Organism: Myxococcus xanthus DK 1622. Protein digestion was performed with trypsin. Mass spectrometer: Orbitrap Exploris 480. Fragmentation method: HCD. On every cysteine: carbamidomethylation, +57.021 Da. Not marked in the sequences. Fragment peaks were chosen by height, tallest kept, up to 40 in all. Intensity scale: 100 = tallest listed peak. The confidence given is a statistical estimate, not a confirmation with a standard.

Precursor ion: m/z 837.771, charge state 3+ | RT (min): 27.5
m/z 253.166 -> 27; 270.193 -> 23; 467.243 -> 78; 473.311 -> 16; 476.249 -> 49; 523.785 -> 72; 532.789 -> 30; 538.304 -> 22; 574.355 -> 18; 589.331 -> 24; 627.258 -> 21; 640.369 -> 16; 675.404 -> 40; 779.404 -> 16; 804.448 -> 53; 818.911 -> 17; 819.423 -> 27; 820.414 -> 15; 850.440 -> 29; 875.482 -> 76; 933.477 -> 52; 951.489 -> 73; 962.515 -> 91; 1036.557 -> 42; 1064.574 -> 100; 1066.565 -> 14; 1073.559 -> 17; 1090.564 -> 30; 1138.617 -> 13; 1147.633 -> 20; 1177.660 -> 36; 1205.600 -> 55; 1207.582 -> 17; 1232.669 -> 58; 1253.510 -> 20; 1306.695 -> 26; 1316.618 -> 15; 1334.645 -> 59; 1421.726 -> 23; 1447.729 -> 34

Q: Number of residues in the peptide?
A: 23 residues long.

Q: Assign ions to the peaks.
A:
mz,ion
1064.574,b10
962.515,y9
467.243,b9-H2O 2+
875.482,y8
951.489,b9
523.785,b10-H2O 2+
1334.645,y12
1205.600,y11
804.448,y7
933.477,b9-H2O
476.249,b9 2+
675.404,y6
1177.660,b11
1447.729,y13
1090.564,y10
532.789,b10 2+
850.440,b8
253.166,b2-NH3
1306.695,b12
589.331,b11 2+
270.193,b2
1421.726,b13
574.355,y5
818.911,b15 2+
779.404,b7
473.311,y4

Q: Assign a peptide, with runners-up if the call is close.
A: IRPPDEAATILEDQSAETTNIVK
Reliability: 99%

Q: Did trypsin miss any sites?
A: The peptide contains none.

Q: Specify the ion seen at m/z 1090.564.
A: The annotation at m/z 1090.564 is y10, which stands for the last 10 residues (QSAETTNIVK), charge 1+.

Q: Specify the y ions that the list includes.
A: y4, y5, y6, y7, y8, y9, y10, y11, y12 and y13.

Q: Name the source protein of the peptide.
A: FHA domain protein (MXAN_2257, Q1DA45), residues 351 to 373.